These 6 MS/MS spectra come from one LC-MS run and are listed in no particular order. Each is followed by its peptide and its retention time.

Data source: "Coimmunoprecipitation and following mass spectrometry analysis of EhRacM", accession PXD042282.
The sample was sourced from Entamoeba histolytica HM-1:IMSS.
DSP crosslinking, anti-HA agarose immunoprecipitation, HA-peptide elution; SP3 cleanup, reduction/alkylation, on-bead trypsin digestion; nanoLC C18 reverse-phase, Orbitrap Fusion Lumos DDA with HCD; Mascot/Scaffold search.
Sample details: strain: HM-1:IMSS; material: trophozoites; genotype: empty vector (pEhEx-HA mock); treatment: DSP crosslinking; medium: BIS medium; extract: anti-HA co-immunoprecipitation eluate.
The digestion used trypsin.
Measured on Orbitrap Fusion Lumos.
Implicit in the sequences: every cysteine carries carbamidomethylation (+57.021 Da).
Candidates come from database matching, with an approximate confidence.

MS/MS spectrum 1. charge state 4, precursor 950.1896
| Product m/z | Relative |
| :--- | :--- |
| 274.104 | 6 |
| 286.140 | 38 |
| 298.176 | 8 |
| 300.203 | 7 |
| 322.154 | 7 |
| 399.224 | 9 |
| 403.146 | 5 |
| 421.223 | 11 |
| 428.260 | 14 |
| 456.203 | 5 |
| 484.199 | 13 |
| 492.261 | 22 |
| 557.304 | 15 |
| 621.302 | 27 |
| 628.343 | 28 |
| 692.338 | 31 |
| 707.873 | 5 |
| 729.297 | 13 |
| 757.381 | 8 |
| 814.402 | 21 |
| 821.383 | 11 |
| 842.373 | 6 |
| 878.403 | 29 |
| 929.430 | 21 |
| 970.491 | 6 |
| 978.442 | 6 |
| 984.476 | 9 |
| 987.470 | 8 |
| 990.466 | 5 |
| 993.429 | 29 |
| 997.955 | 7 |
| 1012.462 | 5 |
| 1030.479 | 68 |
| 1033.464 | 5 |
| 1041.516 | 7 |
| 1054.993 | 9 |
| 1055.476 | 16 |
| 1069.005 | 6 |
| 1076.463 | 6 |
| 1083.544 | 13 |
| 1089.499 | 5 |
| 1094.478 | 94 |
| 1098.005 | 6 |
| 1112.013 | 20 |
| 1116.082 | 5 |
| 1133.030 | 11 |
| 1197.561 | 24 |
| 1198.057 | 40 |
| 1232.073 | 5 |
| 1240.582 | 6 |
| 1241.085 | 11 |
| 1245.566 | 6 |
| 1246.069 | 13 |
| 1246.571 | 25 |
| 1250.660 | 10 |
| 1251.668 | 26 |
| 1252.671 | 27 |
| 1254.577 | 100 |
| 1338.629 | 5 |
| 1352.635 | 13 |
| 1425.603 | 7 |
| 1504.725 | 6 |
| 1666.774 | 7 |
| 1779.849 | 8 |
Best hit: N[Deamidated]GIIDSFVHVYEQYIGHYQENPVTDGEAEAVM[Oxidation]R
Reliability: probable, 95%
Ion assignments:
m/z 274.104: internal TDG
m/z 286.140: b3
m/z 298.176: internal PVT
m/z 322.154: y2
m/z 399.224: b4
m/z 403.146: internal TDGE
m/z 421.223: y3
m/z 428.260: y4-CH4SO
m/z 492.261: y4
m/z 557.304: y5-CH4SO
m/z 621.302: y5
m/z 628.343: y6-CH4SO
m/z 692.338: y6
m/z 757.381: y7-CH4SO
m/z 814.402: y8-CH4SO
m/z 821.383: y7
m/z 878.403: y8
m/z 929.430: y9-CH4SO
m/z 984.476: b9
m/z 987.470: b17^2
m/z 993.429: y9
m/z 1030.479: y10-CH4SO
m/z 1069.005: b18^2
m/z 1076.463: y10-H2O
m/z 1083.544: b10
m/z 1094.478: y10
m/z 1133.030: b19^2
m/z 1197.561: b20^2
m/z 1198.057: b20^2+i
m/z 1245.566: b21-H2O^2
m/z 1246.069: b21-NH3^2
m/z 1246.571: b21-NH3^2+i
m/z 1254.577: b21^2
m/z 1352.635: b23^2
m/z 1666.774: b14
m/z 1779.849: b15
tR = 90.6 min

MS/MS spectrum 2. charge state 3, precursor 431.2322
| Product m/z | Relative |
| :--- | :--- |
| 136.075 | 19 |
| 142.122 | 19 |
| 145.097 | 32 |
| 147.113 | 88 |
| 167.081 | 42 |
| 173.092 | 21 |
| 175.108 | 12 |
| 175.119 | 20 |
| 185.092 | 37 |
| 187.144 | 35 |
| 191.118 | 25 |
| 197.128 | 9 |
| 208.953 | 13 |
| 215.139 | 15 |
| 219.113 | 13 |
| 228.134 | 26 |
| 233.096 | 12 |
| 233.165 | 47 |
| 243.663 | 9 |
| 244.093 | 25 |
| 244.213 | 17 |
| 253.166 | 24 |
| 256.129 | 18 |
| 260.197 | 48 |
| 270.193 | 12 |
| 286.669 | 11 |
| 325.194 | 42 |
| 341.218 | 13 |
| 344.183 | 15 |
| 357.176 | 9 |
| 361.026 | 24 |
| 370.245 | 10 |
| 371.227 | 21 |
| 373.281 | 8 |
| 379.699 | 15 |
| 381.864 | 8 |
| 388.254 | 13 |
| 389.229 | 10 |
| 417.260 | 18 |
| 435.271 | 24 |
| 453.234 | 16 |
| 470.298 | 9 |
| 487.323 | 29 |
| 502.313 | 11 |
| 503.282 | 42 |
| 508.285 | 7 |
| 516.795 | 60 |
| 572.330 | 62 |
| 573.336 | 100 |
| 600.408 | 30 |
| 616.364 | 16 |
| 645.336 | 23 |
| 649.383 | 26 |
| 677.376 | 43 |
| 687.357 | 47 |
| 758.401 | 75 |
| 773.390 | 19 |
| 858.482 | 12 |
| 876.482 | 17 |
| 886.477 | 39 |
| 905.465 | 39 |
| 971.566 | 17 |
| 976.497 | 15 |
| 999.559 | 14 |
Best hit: ITTAFAN[Deamidated]HFLR
Reliability: confident, 99%
Ion assignments:
m/z 175.119: y1
m/z 187.144: a2
m/z 197.128: b2-H2O
m/z 215.139: b2
m/z 270.193: y2-H2O
m/z 286.669: y4^2
m/z 344.183: y5^2
m/z 379.699: y6^2
m/z 417.260: y3-H2O
m/z 435.271: y3
m/z 453.234: y7^2
m/z 572.330: y4
m/z 687.357: y5
m/z 758.401: y6
m/z 905.465: y7
m/z 976.497: y8
tR = 57.2 min

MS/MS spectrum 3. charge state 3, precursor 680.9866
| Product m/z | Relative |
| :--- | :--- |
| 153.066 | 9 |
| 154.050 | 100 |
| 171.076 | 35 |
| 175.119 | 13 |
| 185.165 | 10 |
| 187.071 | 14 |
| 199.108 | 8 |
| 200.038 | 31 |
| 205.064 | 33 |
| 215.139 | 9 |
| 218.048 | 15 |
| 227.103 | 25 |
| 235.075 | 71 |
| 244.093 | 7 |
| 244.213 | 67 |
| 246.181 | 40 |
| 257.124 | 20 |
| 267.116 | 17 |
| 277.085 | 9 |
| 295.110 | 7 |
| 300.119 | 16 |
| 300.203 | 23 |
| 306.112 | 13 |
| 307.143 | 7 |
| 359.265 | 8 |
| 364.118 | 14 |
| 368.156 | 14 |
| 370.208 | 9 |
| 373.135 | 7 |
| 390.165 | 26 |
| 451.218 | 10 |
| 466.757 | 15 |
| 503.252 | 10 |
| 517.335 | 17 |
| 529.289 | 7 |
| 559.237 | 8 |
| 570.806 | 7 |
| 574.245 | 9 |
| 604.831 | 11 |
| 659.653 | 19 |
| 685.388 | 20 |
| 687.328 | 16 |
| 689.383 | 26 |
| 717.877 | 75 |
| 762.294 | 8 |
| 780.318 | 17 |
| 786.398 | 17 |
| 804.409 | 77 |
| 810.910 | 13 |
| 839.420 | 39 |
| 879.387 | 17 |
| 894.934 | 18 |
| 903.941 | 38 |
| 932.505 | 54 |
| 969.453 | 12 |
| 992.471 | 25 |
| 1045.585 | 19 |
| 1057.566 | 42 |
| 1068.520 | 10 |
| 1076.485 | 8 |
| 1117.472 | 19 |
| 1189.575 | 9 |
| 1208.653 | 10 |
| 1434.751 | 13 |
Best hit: SM[Oxidation]EGGEPEYIKN[Deamidated]GDSALVK
Reliability: confident, 99%
Ion assignments:
m/z 171.076: b2-CH4SO
m/z 187.071: internal EG
m/z 199.108: internal EP-CO
m/z 227.103: internal EP
m/z 235.075: b2
m/z 244.093: internal EGG
m/z 246.181: y2
m/z 277.085: internal M[Oxidation]E
m/z 300.119: b3-CH4SO
m/z 359.265: y3
m/z 364.118: b3
m/z 373.135: internal EGGE
m/z 390.165: internal PEY
m/z 466.757: y9^2
m/z 503.252: internal PEYI
m/z 517.335: y5
m/z 604.831: y11^2
m/z 659.653: precursor-CH4SO^3
m/z 689.383: y7
m/z 717.877: y13^2
m/z 786.398: y8-H2O
m/z 804.409: y8
m/z 810.910: y15^2
m/z 839.420: y16^2
m/z 894.934: y17-H2O^2
m/z 903.941: y17^2
m/z 932.505: y9
m/z 1045.585: y10
m/z 1208.653: y11
m/z 1434.751: y13
tR = 48.6 min

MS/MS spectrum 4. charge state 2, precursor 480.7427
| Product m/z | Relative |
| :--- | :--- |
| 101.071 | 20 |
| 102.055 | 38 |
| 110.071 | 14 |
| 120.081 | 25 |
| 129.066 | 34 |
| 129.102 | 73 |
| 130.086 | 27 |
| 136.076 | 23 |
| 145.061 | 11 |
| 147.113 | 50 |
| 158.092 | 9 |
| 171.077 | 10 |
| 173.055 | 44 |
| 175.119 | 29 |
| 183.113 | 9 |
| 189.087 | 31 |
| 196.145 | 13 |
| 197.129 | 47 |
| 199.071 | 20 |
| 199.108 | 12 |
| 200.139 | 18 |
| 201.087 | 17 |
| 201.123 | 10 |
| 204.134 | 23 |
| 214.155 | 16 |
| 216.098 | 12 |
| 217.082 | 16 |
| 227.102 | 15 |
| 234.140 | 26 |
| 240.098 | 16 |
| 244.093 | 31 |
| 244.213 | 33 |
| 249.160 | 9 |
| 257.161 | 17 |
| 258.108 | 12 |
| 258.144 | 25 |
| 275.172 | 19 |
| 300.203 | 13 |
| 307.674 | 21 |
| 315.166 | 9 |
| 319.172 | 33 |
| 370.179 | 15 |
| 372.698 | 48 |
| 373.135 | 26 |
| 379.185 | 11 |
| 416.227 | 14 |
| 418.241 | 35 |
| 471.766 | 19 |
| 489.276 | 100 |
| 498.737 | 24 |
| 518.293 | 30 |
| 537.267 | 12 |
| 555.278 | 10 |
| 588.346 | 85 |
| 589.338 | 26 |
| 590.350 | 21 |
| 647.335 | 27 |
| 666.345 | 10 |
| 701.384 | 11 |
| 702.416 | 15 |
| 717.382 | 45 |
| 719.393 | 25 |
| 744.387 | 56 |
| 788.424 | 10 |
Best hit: N[Deamidated]GAEVAVGSR
Reliability: confident, 98%
Ion assignments:
m/z 102.055: immonium E
m/z 145.061: a2
m/z 158.092: y1-NH3
m/z 173.055: b2
m/z 175.119: y1
m/z 216.098: a3
m/z 240.098: internal GAE-H2O
m/z 244.093: b3
m/z 258.108: internal GAE
m/z 315.166: internal AVGS
m/z 319.172: y3
m/z 373.135: b4
m/z 418.241: y4
m/z 489.276: y5
m/z 588.346: y6
m/z 717.382: y7
m/z 788.424: y8
tR = 30.1 min

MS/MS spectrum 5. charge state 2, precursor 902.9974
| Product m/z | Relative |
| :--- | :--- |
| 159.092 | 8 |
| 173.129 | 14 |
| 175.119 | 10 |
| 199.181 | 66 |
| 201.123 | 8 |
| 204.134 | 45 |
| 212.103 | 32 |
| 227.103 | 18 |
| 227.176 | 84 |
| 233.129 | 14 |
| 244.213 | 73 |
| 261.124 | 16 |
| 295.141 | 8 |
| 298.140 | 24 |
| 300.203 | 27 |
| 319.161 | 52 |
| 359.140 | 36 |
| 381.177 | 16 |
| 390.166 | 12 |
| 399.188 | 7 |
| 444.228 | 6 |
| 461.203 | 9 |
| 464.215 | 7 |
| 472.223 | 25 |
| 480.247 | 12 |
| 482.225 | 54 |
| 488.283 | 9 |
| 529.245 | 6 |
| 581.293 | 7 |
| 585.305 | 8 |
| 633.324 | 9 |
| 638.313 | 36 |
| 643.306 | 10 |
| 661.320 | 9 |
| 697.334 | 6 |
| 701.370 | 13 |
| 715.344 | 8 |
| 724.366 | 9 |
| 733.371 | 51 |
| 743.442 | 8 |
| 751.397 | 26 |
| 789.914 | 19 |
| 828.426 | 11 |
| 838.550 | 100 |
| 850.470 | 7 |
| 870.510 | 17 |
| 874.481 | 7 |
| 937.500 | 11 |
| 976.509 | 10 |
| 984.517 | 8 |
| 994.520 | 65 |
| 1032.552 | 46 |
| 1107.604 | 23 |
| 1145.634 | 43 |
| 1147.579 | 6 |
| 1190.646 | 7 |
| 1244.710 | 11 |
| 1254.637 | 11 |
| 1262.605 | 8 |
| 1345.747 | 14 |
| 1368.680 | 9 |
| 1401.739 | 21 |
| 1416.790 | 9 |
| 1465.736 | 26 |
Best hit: IILPNM[Oxidation]IGSVIGVYN[Deamidated]GK
Reliability: confident, 99%
Ion assignments:
m/z 199.181: a2
m/z 204.134: y2
m/z 212.103: internal PN
m/z 227.176: b2
m/z 319.161: y3
m/z 359.140: internal PNM[Oxidation]
m/z 464.215: y4-H2O
m/z 472.223: internal LPNM[Oxidation]
m/z 482.225: y4
m/z 529.245: internal PNM[Oxidation]IG
m/z 581.293: y5
m/z 638.313: y6
m/z 701.370: y14-CH4SO^2
m/z 724.366: y14-H2O^2
m/z 733.371: y14^2
m/z 751.397: y7
m/z 789.914: y15^2
m/z 850.470: y8
m/z 937.500: y9
m/z 976.509: y10-H2O
m/z 994.520: y10
m/z 1107.604: y11
m/z 1190.646: y12-CH4SO
m/z 1254.637: y12
m/z 1368.680: y13
m/z 1401.739: y14-CH4SO
m/z 1465.736: y14
tR = 78.4 min

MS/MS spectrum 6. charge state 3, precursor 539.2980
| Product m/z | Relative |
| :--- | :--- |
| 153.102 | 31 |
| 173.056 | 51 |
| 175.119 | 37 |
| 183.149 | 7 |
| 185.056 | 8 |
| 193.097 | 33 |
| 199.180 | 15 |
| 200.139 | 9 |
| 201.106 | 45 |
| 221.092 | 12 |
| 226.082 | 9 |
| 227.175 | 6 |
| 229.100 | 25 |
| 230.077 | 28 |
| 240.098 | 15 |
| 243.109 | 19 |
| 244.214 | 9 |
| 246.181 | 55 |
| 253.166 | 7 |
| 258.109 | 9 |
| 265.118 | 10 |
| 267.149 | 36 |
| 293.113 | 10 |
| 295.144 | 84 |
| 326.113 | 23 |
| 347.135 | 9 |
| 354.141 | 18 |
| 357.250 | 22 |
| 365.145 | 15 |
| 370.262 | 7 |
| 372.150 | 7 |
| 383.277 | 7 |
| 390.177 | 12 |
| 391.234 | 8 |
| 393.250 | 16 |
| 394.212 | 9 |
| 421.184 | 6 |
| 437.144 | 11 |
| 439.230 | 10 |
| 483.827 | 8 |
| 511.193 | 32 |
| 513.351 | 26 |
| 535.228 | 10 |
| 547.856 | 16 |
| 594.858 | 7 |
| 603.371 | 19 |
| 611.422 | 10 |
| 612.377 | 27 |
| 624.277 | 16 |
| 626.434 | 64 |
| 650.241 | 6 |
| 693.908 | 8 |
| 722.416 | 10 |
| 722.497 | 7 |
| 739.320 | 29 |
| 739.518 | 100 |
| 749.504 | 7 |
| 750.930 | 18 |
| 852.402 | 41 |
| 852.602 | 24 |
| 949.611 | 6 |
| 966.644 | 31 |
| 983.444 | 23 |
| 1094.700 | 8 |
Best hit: N[Deamidated]GGYEQNILLRPLK
Reliability: confident, 99%
Ion assignments:
m/z 173.056: b2
m/z 230.077: b3
m/z 354.141: internal EQN-H2O
m/z 357.250: y3
m/z 370.262: y6^2
m/z 372.150: internal EQN
m/z 383.277: internal LLR
m/z 483.827: y8^2
m/z 513.351: y4
m/z 547.856: y9^2
m/z 603.371: y10-H2O^2
m/z 612.377: y10^2
m/z 626.434: y5
m/z 650.241: b6
m/z 693.908: y11^2
m/z 722.416: y12^2
m/z 722.497: y6-NH3
m/z 739.518: y6
m/z 750.930: y13^2
m/z 852.602: y7
m/z 949.611: y8-NH3
m/z 966.644: y8
m/z 1094.700: y9
tR = 65.4 min